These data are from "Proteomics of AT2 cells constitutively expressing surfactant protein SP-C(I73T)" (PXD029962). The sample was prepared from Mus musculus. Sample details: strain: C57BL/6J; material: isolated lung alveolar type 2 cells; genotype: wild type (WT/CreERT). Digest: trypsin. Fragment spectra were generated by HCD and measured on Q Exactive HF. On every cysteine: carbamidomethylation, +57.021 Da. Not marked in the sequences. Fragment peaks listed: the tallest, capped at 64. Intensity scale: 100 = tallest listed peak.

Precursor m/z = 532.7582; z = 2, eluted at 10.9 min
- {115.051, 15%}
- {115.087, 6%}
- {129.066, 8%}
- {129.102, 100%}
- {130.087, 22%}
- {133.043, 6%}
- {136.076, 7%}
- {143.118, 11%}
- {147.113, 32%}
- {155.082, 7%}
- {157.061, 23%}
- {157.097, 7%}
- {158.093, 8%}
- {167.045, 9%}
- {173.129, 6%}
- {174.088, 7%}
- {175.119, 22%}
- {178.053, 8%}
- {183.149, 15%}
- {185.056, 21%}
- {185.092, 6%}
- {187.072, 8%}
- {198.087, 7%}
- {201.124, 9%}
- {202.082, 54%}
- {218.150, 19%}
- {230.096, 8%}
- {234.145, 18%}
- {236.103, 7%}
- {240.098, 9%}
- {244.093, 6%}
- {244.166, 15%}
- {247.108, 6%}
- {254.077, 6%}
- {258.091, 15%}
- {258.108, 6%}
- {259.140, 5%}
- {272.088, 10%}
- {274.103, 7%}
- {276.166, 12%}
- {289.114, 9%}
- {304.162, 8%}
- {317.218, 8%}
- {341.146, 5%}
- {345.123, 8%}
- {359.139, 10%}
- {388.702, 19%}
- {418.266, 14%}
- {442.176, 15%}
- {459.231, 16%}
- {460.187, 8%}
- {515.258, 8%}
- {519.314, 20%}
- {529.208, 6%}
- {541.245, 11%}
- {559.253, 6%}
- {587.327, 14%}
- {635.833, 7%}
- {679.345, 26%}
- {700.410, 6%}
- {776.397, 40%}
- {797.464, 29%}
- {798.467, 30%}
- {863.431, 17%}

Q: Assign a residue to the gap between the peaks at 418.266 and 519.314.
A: The step is 101.048; threonine (T) has residue mass 101.048 and matches it.

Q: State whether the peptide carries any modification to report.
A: No, none.

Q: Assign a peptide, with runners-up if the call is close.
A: {"SNSPCTTVAK": 0.99}

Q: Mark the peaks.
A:
m/z 129.102: y1-H2O
m/z 130.087: y1-NH3
m/z 133.043: immonium C(cam)
m/z 147.113: y1
m/z 174.088: a2
m/z 185.056: b2-NH3
m/z 201.124: y2-NH3
m/z 202.082: b2
m/z 218.150: y2
m/z 272.088: b3-NH3
m/z 289.114: b3
m/z 317.218: y3
m/z 345.123: int. SPC
m/z 359.139: int. PCT
m/z 388.702: y7++
m/z 418.266: y4
m/z 460.187: int. PCTT
m/z 519.314: y5
m/z 559.253: int. PCTTV
m/z 679.345: y6
m/z 776.397: y7
m/z 863.431: y8

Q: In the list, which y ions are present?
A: y1, y2, y3, y4, y5, y6, y7 and y8.